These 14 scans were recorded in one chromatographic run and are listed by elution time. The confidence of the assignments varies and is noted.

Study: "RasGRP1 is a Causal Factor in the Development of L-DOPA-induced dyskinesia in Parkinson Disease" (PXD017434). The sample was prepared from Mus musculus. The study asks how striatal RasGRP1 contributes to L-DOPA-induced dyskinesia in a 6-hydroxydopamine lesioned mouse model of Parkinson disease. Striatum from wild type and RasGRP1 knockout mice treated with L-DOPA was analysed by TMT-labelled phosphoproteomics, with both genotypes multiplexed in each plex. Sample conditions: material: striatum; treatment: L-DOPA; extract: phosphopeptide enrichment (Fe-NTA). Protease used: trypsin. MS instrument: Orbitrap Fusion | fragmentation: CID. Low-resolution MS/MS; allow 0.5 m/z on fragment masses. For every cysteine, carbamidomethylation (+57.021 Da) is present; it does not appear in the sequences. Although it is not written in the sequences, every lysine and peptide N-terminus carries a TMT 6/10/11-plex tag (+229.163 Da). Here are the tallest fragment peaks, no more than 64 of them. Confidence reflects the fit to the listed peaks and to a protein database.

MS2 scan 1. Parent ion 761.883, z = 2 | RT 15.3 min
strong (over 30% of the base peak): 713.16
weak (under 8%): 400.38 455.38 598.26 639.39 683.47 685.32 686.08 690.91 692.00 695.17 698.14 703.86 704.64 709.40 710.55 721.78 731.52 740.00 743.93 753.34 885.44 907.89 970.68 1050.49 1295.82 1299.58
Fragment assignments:
y6 685.32
y9 970.68
b2-H3PO4 455.38
precursor-H3PO4++ 713.16
Rank 1: RS(ph)PTSSPTPQR
Chance of being right: 70%
Other possibilities: RSPTS(ph)SPTPQR - 10%; RSPT(ph)SSPTPQR - 5%

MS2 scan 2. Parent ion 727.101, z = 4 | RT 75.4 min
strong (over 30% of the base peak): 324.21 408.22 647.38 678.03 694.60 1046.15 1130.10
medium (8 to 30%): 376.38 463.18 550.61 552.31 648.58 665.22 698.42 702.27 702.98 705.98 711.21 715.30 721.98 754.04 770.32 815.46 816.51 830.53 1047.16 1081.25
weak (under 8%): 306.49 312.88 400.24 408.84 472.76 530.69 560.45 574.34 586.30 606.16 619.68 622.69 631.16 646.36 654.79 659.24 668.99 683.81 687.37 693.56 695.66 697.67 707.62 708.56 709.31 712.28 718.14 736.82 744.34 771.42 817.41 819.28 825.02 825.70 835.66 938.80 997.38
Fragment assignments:
y1 376.38
y2 463.18
y4 647.38
y4++ 324.21
y6 815.46
y6++ 408.22
y11++ 683.81
y15+++ 698.42
b4 574.34
b16++ 1046.15
b18++ 1130.10
y10-H3PO4++ 586.30
b18-H3PO4++ 1081.25
b11++ or b12-H3PO4++ 770.32
precursor-H3PO4++++ 702.98
y4 13C 648.58
y6 13C 816.51
Rank 1: SDAAPAAS(ph)DSKPSS(ph)AEPAPSSK
Chance of being right: 40%
Other possibilities: SDAAPAAS(ph)DSKPS(ph)SAEPAPSSK - 25%; SDAAPAASDS(ph)KPSS(ph)AEPAPSSK - 20%; SDAAPAASDS(ph)KPS(ph)SAEPAPSSK - 10%

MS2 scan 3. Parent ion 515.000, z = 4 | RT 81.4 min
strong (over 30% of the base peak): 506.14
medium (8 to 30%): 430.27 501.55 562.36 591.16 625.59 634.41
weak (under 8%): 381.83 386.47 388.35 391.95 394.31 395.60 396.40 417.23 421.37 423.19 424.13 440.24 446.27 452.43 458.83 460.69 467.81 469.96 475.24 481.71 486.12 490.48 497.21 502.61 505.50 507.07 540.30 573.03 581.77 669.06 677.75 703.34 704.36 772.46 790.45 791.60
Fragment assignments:
y6++ 475.24
y8++ 562.36
y9++ 591.16
y10++ 634.41
b2 540.30
b3 703.34
b4 790.45
y2-NH3 430.27
y10-H2O++ or y10-NH3++ 625.59
b3 13C 704.36
b4 13C 791.60
Rank 1: FYYSSGSSS(ph)PTHAK
Chance of being right: 80%
Other possibilities: FYYSSGSSSPT(ph)HAK - 5%; FYYSSGSS(ph)SPTHAK - 5%

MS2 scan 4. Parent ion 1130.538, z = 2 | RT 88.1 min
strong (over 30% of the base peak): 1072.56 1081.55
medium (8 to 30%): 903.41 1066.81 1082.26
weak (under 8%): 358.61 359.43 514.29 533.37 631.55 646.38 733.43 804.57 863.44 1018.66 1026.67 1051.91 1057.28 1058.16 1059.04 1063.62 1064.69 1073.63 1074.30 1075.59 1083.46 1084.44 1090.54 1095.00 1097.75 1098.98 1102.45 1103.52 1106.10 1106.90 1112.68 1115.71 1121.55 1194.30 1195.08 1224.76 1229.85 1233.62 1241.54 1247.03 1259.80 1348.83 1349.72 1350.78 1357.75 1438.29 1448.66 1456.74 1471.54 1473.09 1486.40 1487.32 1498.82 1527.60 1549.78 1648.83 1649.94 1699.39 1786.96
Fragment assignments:
y3 359.43
y5 533.37
y8 804.57
y9 903.41
y14 1448.66
y15 1549.78
y16 1648.83
b10 1357.75
b11 1456.74
b12 1527.60
b3-H3PO4 514.29
b8-NH3 1097.75
b10-H3PO4 1259.80
precursor-H3PO4++ 1081.55
y16 13C 1649.94
Rank 1: QSS(ph)VTSQSQDVASLSSPSR
Chance of being right: 45%
Other possibilities: QS(ph)SVTSQSQDVASLSSPSR - 35%; QSSVT(ph)SQSQDVASLSSPSR - 15%

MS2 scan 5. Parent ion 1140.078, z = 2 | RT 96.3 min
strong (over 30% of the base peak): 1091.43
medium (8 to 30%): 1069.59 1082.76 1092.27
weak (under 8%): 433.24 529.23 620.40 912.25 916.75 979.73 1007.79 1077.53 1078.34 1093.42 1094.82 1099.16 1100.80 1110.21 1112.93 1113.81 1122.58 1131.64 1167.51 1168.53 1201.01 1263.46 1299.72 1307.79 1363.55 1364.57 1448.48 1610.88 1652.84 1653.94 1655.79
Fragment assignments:
y2 433.24
b8 1167.51
b10 1363.55
b3-H3PO4 529.23
b8-H3PO4 1069.59
precursor-H3PO4++ 1091.43
b10 13C 1364.57
Rank 1: ETS(ph)PTRGEPVPAWEGK
Chance of being right: 75%
Other possibilities: ET(ph)SPTRGEPVPAWEGK - 10%

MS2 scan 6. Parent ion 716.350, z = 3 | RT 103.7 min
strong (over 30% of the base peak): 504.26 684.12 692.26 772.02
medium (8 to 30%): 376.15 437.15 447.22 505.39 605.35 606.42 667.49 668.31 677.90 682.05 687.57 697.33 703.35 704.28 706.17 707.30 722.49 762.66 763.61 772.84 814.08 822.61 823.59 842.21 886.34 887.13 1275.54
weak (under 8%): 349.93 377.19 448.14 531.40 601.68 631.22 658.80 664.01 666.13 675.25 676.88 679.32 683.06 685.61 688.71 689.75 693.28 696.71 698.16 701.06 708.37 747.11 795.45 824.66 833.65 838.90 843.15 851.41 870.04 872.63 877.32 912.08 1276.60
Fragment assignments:
y1 376.15
y2 447.22
y3 504.26
y4 605.35
y5 704.28
b1 377.19
b9 1275.54
b11++ 722.49
b12++ 772.02
b13++ 822.61
b12-H2O++ 762.66
y11++ or b10-H2O++ 677.90
b15++ or y15++ 886.34
precursor-H3PO4+++ 684.12
y3 13C 505.39
y4 13C 606.42
b9 13C 1276.60
Rank 1: M(ox)SESLDT(ph)ADPAVTGAK
Chance of being right: 55%
Other possibilities: M(ox)SES(ph)LDTADPAVTGAK - 25%; M(ox)S(ph)ESLDTADPAVTGAK - 20%

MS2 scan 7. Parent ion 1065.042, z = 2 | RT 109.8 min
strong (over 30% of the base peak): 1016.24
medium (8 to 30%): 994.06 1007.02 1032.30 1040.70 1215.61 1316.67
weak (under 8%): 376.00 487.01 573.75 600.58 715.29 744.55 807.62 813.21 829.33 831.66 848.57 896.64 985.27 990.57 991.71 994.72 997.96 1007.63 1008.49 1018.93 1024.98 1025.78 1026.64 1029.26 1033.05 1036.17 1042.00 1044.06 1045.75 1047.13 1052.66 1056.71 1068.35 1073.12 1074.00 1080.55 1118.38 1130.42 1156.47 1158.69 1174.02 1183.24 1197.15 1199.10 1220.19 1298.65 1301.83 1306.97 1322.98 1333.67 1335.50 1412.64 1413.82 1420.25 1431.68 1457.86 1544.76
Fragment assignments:
y5 744.55
y9 1158.69
y10 1215.61
y11 1316.67
y12 1431.68
y13 1544.76
b5 813.21
b8 1068.35
y12-H2O 1413.82
b5-H3PO4 715.29
precursor-H3PO4++ 1016.24
Rank 1: STS(ph)IDTGPTESPASLK
Chance of being right: 40%
Other possibilities: S(ph)TSIDTGPTESPASLK - 40%; ST(ph)SIDTGPTESPASLK - 20%

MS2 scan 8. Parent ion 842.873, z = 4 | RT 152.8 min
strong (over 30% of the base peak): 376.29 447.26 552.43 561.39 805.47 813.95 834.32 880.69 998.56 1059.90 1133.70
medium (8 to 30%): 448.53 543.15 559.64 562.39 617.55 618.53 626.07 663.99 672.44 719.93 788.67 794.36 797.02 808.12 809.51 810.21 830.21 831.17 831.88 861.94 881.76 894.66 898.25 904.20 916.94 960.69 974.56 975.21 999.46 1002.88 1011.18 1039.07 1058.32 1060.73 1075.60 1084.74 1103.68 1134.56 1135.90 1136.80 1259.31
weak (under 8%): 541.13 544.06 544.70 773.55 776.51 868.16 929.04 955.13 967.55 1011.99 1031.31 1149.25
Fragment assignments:
y1 376.29
y2 447.26
y3 561.39
y5 776.51
y8 1103.68
y8++ 552.43
y9++ 626.07
y12++ 805.47
b14++ 880.69
b15++ 929.04
b16++ 1002.88
b17++ 1059.90
b18++ 1133.70
b17-H3PO4++ 1011.18
b18-H3PO4++ 1084.74
y4-NH3 or y16-H3PO4+++ 672.44
y3 13C 562.39
Rank 1: MGQAGSTIS(ph)NS(ph)HAQPFDFPDDSQNAK
Chance of being right: 30%
Other possibilities: MGQAGS(ph)TISNS(ph)HAQPFDFPDDSQNAK - 20%; MGQAGS(ph)TIS(ph)NSHAQPFDFPDDSQNAK - 15%; MGQAGS(ph)T(ph)ISNSHAQPFDFPDDSQNAK - 10%

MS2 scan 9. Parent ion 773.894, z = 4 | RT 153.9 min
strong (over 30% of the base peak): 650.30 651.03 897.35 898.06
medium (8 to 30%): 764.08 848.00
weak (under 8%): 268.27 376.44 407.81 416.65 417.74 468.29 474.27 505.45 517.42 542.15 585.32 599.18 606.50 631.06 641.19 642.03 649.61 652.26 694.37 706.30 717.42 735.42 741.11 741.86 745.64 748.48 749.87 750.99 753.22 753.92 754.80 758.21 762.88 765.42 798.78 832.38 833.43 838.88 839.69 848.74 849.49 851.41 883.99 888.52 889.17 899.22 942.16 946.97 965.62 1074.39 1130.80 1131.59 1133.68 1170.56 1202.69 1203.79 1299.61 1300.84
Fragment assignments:
y1 376.44
y2 505.45
y3 606.50
y5 832.38
y9 1202.69
y10++ 650.30
b11++ 764.08
b13++ 848.00
b14-H3PO4++ 848.74
b14++ or b15-H3PO4++ 897.35
y5 13C 833.43
y9 13C 1203.79
Rank 1: LTRESGT(ph)DFPIPAVPPGTDPETEK
Chance of being right: 65%
Other possibilities: LTRES(ph)GTDFPIPAVPPGTDPETEK - 25%; LT(ph)RESGTDFPIPAVPPGTDPETEK - 5%

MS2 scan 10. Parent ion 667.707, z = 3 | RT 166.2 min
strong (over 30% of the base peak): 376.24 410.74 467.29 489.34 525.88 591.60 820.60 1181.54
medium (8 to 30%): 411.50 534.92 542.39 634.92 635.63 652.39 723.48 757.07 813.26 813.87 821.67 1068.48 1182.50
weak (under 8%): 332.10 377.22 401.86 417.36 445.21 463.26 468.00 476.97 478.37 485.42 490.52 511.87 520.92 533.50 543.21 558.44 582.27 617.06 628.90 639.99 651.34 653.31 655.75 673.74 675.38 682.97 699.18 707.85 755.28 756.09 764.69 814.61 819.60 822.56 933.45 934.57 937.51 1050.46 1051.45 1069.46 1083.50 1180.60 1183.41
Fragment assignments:
y1 376.24
y2 489.34
y3 652.39
y4 723.48
y5 820.60
y5++ 410.74
y6 933.45
y6++ 467.29
b8 1068.48
b8++ 534.92
b9 1181.54
b9++ 591.60
b10++ 639.99
b11++ 675.38
b12++ 757.07
b13++ 813.26
b8-H2O 1050.46
b8-H2O++ 525.88
b9-H3PO4 1083.50
b9-H3PO4++ 542.39
b9-H2O++ 582.27
b10-H3PO4 1180.60
b12-H3PO4++ 707.85
precursor-H3PO4+++ 634.92
y1 13C 377.22
y2 13C 490.52
y3 13C 653.31
y5 13C 821.67
y6 13C 934.57
b8-H2O 13C 1051.45
b8 13C 1069.46
b9 13C 1182.50
Rank 1: SVSTS(ph)PSILPAYLK
Chance of being right: 65%
Other possibilities: SVS(ph)TSPSILPAYLK - 15%; S(ph)VSTSPSILPAYLK - 5%; SVST(ph)SPSILPAYLK - 5%

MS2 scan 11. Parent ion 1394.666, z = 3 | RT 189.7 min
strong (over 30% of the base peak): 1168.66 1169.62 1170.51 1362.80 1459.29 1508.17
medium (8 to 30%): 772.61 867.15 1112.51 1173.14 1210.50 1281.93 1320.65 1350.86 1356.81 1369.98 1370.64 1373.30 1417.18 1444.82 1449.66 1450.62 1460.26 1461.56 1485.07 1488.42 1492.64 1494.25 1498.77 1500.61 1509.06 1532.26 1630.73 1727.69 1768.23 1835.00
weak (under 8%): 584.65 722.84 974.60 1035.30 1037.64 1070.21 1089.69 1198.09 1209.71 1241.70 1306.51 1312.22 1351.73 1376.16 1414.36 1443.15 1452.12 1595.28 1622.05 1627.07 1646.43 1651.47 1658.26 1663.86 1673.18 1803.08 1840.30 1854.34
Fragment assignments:
y5 772.61
y7 974.60
y9 1168.66
y10 1281.93
y11 1444.82
y11++ 722.84
b23++ 1312.22
b24++ 1369.98
b9-H3PO4 1089.69
b20-H3PO4++ 1112.51
b24-H3PO4++ 1320.65
b29-H2O++ 1646.43
Rank 1: GHDLS(ph)PLASDILTNTSGSMDEGDDYLPPTTPAVEK
Chance of being right: 40%
Other possibilities: GHDLSPLASDILTNTS(ph)GSMDEGDDYLPPTTPAVEK - 15%; GHDLSPLASDILTNTSGS(ph)MDEGDDYLPPTTPAVEK - 15%; GHDLSPLAS(ph)DILTNTSGSMDEGDDYLPPTTPAVEK - 5%

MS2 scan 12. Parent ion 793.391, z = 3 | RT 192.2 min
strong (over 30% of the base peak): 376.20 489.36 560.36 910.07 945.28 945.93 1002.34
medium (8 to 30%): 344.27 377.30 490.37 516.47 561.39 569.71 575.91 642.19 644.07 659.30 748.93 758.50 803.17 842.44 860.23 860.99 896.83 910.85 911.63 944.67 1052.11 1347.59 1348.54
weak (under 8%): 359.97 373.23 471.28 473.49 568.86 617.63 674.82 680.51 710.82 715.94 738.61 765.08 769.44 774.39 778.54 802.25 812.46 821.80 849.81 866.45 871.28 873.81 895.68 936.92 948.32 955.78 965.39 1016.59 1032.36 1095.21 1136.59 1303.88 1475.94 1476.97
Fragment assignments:
y1 376.20
y2 489.36
y3 560.36
y4 659.30
y7++ 516.47
b8++ 617.63
b9 1347.59
b12++ 860.23
b13++ 910.07
b14++ 945.28
b15++ 1002.34
y2-H2O 471.28
b8-H3PO4 1136.59
b8-H3PO4++ 568.86
b13-H3PO4++ 860.99
b14-H3PO4++ 896.83
y1 13C 377.30
y2 13C 490.37
y3 13C 561.39
b9 13C 1348.54
Rank 1: ETS(ph)PETS(ph)LIQDEVALK
Chance of being right: 35%
Other possibilities: ETS(ph)PET(ph)SLIQDEVALK - 30%; ET(ph)S(ph)PETSLIQDEVALK - 20%; ETSPET(ph)S(ph)LIQDEVALK - 5%

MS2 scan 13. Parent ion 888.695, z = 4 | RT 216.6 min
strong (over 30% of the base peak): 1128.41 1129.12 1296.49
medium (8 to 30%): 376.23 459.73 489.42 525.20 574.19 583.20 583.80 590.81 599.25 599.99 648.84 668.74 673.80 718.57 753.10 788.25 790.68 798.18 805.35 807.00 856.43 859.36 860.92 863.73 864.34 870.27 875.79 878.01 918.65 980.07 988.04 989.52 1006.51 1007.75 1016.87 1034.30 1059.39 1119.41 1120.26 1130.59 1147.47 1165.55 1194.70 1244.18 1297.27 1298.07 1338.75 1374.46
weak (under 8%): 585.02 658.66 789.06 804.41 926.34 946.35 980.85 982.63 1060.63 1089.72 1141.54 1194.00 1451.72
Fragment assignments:
y1 376.23
y2 489.42
y4 718.57
y5 805.35
y6 918.65
y6++ 459.73
y7 989.52
y16++ 980.07
y19++ 1128.41
y20++ 1194.00
b9 1165.55
b10 1296.49
b18++ 1089.72
y9-H2O 1141.54
b8-H2O 1034.30
b9-H2O 1147.47
b24++ or y11 1374.46
Rank 1: SY(ph)SSSSGSLMPSLENLDLSQVAAISNDLK
Chance of being right: 20%
Other possibilities: S(ph)YSSSSGSLMPSLENLDLSQVAAISNDLK - 15%; SYSS(ph)SSGSLMPSLENLDLSQVAAISNDLK - 15%; SYS(ph)SSSGSLMPSLENLDLSQVAAISNDLK - 15%

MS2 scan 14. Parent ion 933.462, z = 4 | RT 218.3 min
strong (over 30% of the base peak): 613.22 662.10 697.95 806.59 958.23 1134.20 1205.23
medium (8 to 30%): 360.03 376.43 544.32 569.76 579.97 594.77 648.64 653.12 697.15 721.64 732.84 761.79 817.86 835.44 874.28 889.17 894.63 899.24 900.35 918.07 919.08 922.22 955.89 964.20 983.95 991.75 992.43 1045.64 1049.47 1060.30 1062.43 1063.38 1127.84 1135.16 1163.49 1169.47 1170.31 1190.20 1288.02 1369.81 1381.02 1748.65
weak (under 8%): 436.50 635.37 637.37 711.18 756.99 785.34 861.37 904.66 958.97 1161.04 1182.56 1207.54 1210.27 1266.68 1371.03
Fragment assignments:
y1 376.43
y3 544.32
y4 711.18
y9++ 569.76
y11++ 662.10
y13++ 732.84
y14++ 806.59
y16++ 899.24
y18++ 992.43
y19++ 1049.47
y21++ 1163.49
b16++ 918.07
b20++ 1134.20
b21++ 1169.47
b22++ 1205.23
b26++ 1381.02
y6-H3PO4 785.34
y10-H2O 1207.54
y12-H3PO4++ 648.64
Rank 1: GAS(ph)PVPESSLTADLLSVDAFAAPSPASTAS(ph)PAK
Chance of being right: 65%
Other possibilities: GASPVPES(ph)SLTADLLSVDAFAAPSPASTAS(ph)PAK - 10%; GASPVPESS(ph)LTADLLSVDAFAAPSPASTAS(ph)PAK - 10%